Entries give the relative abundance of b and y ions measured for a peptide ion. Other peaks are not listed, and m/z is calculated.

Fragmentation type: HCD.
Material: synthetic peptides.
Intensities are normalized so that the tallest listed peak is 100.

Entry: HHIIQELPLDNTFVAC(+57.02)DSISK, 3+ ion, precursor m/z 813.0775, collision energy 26
> [147.113]=8 "y1"
> [234.145]=9 "y2"
> [275.125]=12 "b2"
> [315.180]=4 "b5²⁺"
> [379.701]=24 "b6²⁺"
> [388.209]=8 "b3"
> [434.261]=9 "y4"
> [436.243]=19 "b7²⁺"
> [440.216]=10 "y8²⁺"
> [484.769]=11 "b8²⁺"
> [501.293]=11 "b4"
> [549.288]=3 "y5"
> [598.825]=11 "b10²⁺"
> [629.352]=10 "b5"
> [655.846]=4 "b11²⁺"
> [706.370]=41 "b12²⁺"
> [709.319]=19 "y6"
> [758.394]=45 "b6"
> [779.904]=8 "b13²⁺"
> [780.356]=67 "y7"
> [783.877]=43 "y14²⁺"
> [829.438]=10 "b14²⁺"
> [871.478]=100 "b7"
> [879.424]=59 "y8"
> [1026.492]=49 "y9"
> [1081.615]=8 "b9"
> [1127.540]=12 "y10"
> [1196.642]=11 "b10"
> [1241.583]=12 "y11"
> [1310.685]=4 "b11"
> [1356.610]=9 "y12"
> [1411.733]=3 "b12"
> [1469.694]=4 "y13"
> [1566.747]=17 "y14"

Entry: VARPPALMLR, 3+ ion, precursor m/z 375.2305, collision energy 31
> [164.111]=1 "b3²⁺"
> [171.113]=3 "b2"
> [175.119]=35 "y1"
> [212.637]=7 "b4²⁺"
> [261.163]=4 "b5²⁺"
> [288.203]=21 "y2"
> [296.682]=2 "b6²⁺"
> [327.214]=18 "b3"
> [350.712]=4 "y6²⁺"
> [399.239]=14 "y7²⁺"
> [419.243]=47 "y3"
> [424.267]=12 "b4"
> [477.289]=18 "y8²⁺"
> [512.808]=100 "y9²⁺"
> [532.328]=29 "y4"
> [592.357]=36 "b6"
> [603.365]=11 "y5"
> [700.417]=10 "y6"
> [705.441]=6 "b7"
> [797.470]=44 "y7"

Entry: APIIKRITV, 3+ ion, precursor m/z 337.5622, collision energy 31
> [118.086]=15 "y1"
> [219.134]=4 "y2"
> [365.253]=13 "y6²⁺"
> [421.795]=15 "y7²⁺"
> [470.321]=8 "y8²⁺"
> [488.319]=13 "y4"
> [616.414]=70 "y5"
> [729.498]=100 "y6"
> [842.582]=33 "y7"

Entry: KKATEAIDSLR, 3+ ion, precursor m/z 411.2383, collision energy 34
> [129.102]=38 "b2²⁺"
> [175.119]=31 "y1"
> [188.121]=1 "y3²⁺"
> [215.145]=1 "b4²⁺"
> [245.635]=1 "y4²⁺"
> [257.197]=4 "b2"
> [279.666]=1 "b5²⁺"
> [288.203]=11 "y2"
> [302.177]=1 "y5²⁺"
> [315.184]=3 "b6²⁺"
> [328.234]=3 "b3"
> [371.727]=1 "b7²⁺"
> [375.235]=46 "y3"
> [429.282]=1 "b4"
> [490.262]=100 "y4"
> [558.325]=4 "b5"
> [603.346]=21 "y5"
> [629.362]=19 "b6"
> [674.383]=7 "y6"

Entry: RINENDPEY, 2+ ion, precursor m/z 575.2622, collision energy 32
> [182.081]=31 "y1"
> [257.143]=1 "b4²⁺"
> [270.192]=3 "b2"
> [311.124]=1 "y2"
> [314.164]=1 "b5²⁺"
> [371.678]=5 "b6²⁺"
> [384.235]=5 "b3"
> [408.177]=14 "y3"
> [420.204]=3 "b7²⁺"
> [484.725]=1 "b8²⁺"
> [513.278]=6 "b4"
> [523.203]=1 "y4"
> [627.321]=11 "b5"
> [742.348]=100 "b6"
> [839.401]=5 "b7"
> [968.443]=35 "b8"

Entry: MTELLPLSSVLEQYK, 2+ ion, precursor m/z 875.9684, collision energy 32
> [147.113]=3 "y1"
> [233.095]=13 "b2"
> [310.176]=3 "y2"
> [362.138]=42 "b3"
> [438.235]=5 "y3"
> [475.222]=32 "b4"
> [567.277]=8 "y4"
> [582.319]=4 "y10²⁺"
> [588.306]=4 "b5"
> [638.861]=1 "y11²⁺"
> [680.361]=10 "y5"
> [779.430]=3 "y6"
> [866.462]=6 "y7"
> [953.494]=10 "y8"
> [1066.578]=4 "y9"
> [1163.631]=100 "y10"
> [1276.715]=10 "y11"
> [1389.799]=2 "y12"
> [1518.841]=1 "y13"

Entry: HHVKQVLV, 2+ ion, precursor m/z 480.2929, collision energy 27
> [231.170]=23 "y2"
> [275.125]=25 "b2"
> [365.211]=34 "b6²⁺"
> [374.194]=10 "b3"
> [411.763]=23 "y7²⁺"
> [421.753]=100 "b7²⁺"
> [685.461]=7 "y6"
> [729.415]=23 "b6"
> [822.520]=7 "y7"

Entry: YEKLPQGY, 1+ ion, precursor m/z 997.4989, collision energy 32
> [182.081]=3 "y1"
> [239.103]=1 "y2"
> [293.113]=8 "b2"
> [367.161]=10 "y3"
> [421.208]=11 "b3"
> [464.214]=100 "y4"
> [534.292]=52 "b4"
> [577.298]=12 "y5"
> [631.345]=2 "b5"
> [705.393]=5 "y6"
> [759.404]=3 "b6"
> [816.425]=2 "b7"

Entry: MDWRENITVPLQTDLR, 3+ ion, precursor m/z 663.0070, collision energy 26
> [175.119]=1 "y1"
> [247.075]=1 "b2"
> [288.203]=11 "y2"
> [416.674]=1 "b6²⁺"
> [421.740]=55 "y7²⁺"
> [471.274]=4 "y8²⁺"
> [473.216]=4 "b7²⁺"
> [504.278]=5 "y4"
> [523.740]=7 "b8²⁺"
> [573.274]=3 "b9²⁺"
> [589.255]=1 "b4"
> [632.336]=14 "y5"
> [745.420]=7 "y6"
> [832.341]=6 "b6"
> [842.473]=100 "y7"
> [870.973]=2 "y14²⁺"
> [928.487]=2 "y15²⁺"
> [941.541]=7 "y8"
> [945.425]=5 "b7"
> [1042.589]=4 "y9"
> [1046.472]=11 "b8"
> [1145.541]=27 "b9"

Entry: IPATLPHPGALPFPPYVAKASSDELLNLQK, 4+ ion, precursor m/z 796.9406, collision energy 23
> [147.113]=10 "y1"
> [211.144]=38 "b2"
> [282.181]=11 "b3"
> [365.716]=7 "b7²⁺"
> [383.229]=8 "b4"
> [478.272]=43 "b10²⁺"
> [496.313]=17 "b5"
> [502.298]=8 "y4"
> [534.814]=94 "b11²⁺"
> [583.340]=14 "b12²⁺"
> [625.007]=77 "y17³⁺"
> [656.874]=22 "b13²⁺"
> [673.370]=11 "y12²⁺"
> [705.401]=8 "b14²⁺"
> [706.381]=40 "y19³⁺"
> [730.425]=31 "b7"
> [819.113]=55 "y23³⁺"
> [819.765]=39 "b24³⁺"
> [857.460]=14 "b25³⁺"
> [888.481]=33 "y16²⁺"
> [897.150]=18 "y25³⁺"
> [920.511]=14 "b18²⁺"
> [937.007]=54 "y17²⁺"
> [955.536]=12 "b10"
> [968.527]=26 "y27³⁺"
> [992.206]=50 "y28³⁺"
> [1024.557]=54 "y29³⁺"
> [1059.068]=69 "y19²⁺"
> [1059.568]=100 "y9"
> [1068.620]=18 "b11"
> [1146.600]=14 "y10"
> [1217.637]=12 "y11"

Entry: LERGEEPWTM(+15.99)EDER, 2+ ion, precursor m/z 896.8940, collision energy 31
> [175.119]=15 "y1"
> [243.134]=2 "b2"
> [304.162]=100 "y2"
> [399.235]=7 "b3"
> [419.188]=5 "y3"
> [548.231]=1 "y4"
> [585.299]=8 "b5"
> [695.266]=1 "y5"
> [714.342]=28 "b6"
> [775.831]=8 "y12²⁺"
> [811.394]=1 "b7"
> [997.474]=4 "b8"
> [1079.446]=11 "y8"
> [1098.521]=2 "b9"
> [1208.489]=3 "y9"
> [1394.553]=3 "y11"
> [1489.626]=18 "b12"
> [1618.669]=2 "b13"

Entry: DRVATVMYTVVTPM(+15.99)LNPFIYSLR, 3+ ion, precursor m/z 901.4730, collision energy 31
> [175.119]=21 "y1"
> [375.235]=18 "y3"
> [519.258]=19 "b9²⁺"
> [538.298]=29 "y4"
> [642.357]=28 "b6"
> [668.850]=12 "b12²⁺"
> [683.863]=40 "y11²⁺"
> [734.387]=14 "y12²⁺"
> [773.397]=48 "b7"
> [895.504]=100 "y7"
> [936.461]=19 "b8"
> [1009.547]=54 "y8"
> [1037.508]=40 "b9"
> [1122.631]=30 "y9"
> [1136.577]=64 "b10"
> [1235.645]=38 "b11"
> [1336.693]=40 "b12"
> [1366.719]=95 "y11"
> [1467.766]=27 "y12"

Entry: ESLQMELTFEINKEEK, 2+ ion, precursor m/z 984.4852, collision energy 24
> [147.113]=14 "y1"
> [276.155]=37 "y2"
> [330.166]=12 "b3"
> [405.198]=19 "y3"
> [458.225]=33 "b4"
> [533.293]=16 "y4"
> [589.265]=12 "b5"
> [647.336]=37 "y5"
> [718.308]=26 "b6"
> [755.877]=18 "y12²⁺"
> [760.420]=18 "y6"
> [819.906]=62 "y13²⁺"
> [831.392]=19 "b7"
> [876.448]=60 "y14²⁺"
> [889.463]=37 "y7"
> [911.432]=12 "b15²⁺"
> [919.964]=20 "y15²⁺"
> [932.439]=18 "b8"
> [1036.531]=58 "y8"
> [1137.579]=100 "y9"
> [1250.663]=68 "y10"
> [1321.634]=11 "b11"
> [1379.705]=57 "y11"
> [1510.746]=67 "y12"
> [1638.804]=10 "y13"
> [1692.815]=23 "b14"
> [1821.858]=12 "b15"

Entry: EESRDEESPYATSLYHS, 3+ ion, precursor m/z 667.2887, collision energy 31
> [243.109]=62 "y2"
> [259.092]=6 "b2"
> [354.172]=2 "y6²⁺"
> [406.172]=29 "y3"
> [438.173]=3 "b7²⁺"
> [481.689]=7 "b8²⁺"
> [502.226]=7 "b4"
> [519.256]=17 "y4"
> [519.748]=34 "y9²⁺"
> [530.215]=22 "b9²⁺"
> [563.264]=6 "y10²⁺"
> [606.288]=29 "y5"
> [611.747]=4 "b10²⁺"
> [617.253]=12 "b5"
> [647.265]=5 "b11²⁺"
> [707.336]=54 "y6"
> [746.295]=14 "b6"
> [778.373]=75 "y7"
> [871.387]=3 "y15²⁺"
> [875.338]=38 "b7"
> [941.436]=30 "y8"
> [962.370]=100 "b8"
> [1038.489]=18 "y9"
> [1222.486]=8 "b10"
> [1293.523]=5 "b11"